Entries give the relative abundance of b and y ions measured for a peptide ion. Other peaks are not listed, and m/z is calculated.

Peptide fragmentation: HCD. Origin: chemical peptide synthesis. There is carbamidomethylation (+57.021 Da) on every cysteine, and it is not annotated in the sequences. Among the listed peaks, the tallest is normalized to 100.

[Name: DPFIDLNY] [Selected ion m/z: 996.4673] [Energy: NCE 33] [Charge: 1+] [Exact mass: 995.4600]
m/z,intensità,assegnazione
213.09,24,b2
296.12,7,y2
360.16,100,b3
473.24,38,b4
588.27,44,b5
701.35,20,b6
815.39,2,b7

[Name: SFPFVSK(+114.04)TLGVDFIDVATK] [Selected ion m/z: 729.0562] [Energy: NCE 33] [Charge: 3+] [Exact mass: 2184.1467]
m/z,intensità,assegnazione
147.11,15,y1
235.11,36,b2
248.16,20,y2
319.20,25,y3
332.16,6,b3
397.23,2,y7²⁺
418.27,24,y4
454.74,4,y8²⁺
504.27,3,y9²⁺
533.29,37,y5
646.38,34,y6
760.92,7,y13²⁺
793.45,45,y7
804.44,14,y14²⁺
853.97,13,y15²⁺
908.47,100,y8
927.50,5,y16²⁺
976.03,35,y17²⁺
1007.54,19,y9
1064.56,89,y10
1177.65,22,y11
1278.69,25,y12
1607.86,6,y14

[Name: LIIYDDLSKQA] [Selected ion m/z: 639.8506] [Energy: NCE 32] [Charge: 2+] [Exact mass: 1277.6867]
m/z,intensità,assegnazione
218.11,12,y2
227.18,100,b2
340.26,13,b3
346.21,21,y3
433.24,21,y4
503.32,1,b4
546.32,8,y5
661.35,12,y6
733.38,3,b6
776.38,25,y7
939.44,41,y8
1052.53,42,y9
1165.61,3,y10

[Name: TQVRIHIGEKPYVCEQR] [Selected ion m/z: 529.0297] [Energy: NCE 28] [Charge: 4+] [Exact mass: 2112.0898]
m/z,intensità,assegnazione
175.12,6,y1
230.11,21,b2
296.63,4,y4²⁺
303.18,21,y2
346.16,4,y5²⁺
368.22,48,b6²⁺
420.58,3,b11³⁺
424.76,13,b7²⁺
432.22,12,y3
453.27,3,b8²⁺
460.23,7,y11³⁺
474.93,7,b12³⁺
476.22,16,y7²⁺
485.28,6,b4
505.92,9,y12³⁺
507.96,12,b13³⁺
517.79,7,b9²⁺
540.27,13,y8²⁺
561.30,4,b14³⁺
581.84,10,b10²⁺
592.25,55,y4
595.65,16,y14³⁺
598.37,10,b5
604.31,7,b15³⁺
604.79,3,y9²⁺
628.67,100,y15³⁺
633.30,66,y10²⁺
671.35,28,y16³⁺
689.84,43,y11²⁺
691.32,24,y5
711.90,9,b12²⁺
735.43,33,b6
758.37,4,y12²⁺
761.43,4,b13²⁺
848.51,3,b7
854.38,7,y6
951.44,37,y7

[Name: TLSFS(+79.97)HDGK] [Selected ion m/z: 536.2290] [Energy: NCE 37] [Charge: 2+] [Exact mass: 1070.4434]
m/z,intensità,assegnazione
147.11,100,y1
204.13,25,y2
215.14,28,b2
302.17,5,b3
319.16,15,y3
456.22,49,y4
623.22,6,y5
857.32,6,y7

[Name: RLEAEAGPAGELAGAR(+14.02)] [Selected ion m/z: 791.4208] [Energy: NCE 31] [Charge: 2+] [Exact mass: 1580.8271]
m/z,intensità,assegnazione
189.13,100,y1
270.19,15,b2
399.24,62,b3
476.75,14,b10²⁺
501.31,65,y5
541.27,13,b11²⁺
599.31,62,b5
633.33,41,b13²⁺
713.37,18,y15²⁺
727.37,52,b7
855.47,19,y9
895.46,16,b9
912.49,41,y10
983.53,81,y11
1081.53,94,b11
1183.61,70,y13
1194.61,17,b12
1265.65,51,b13
1393.71,69,b15
1425.73,48,y15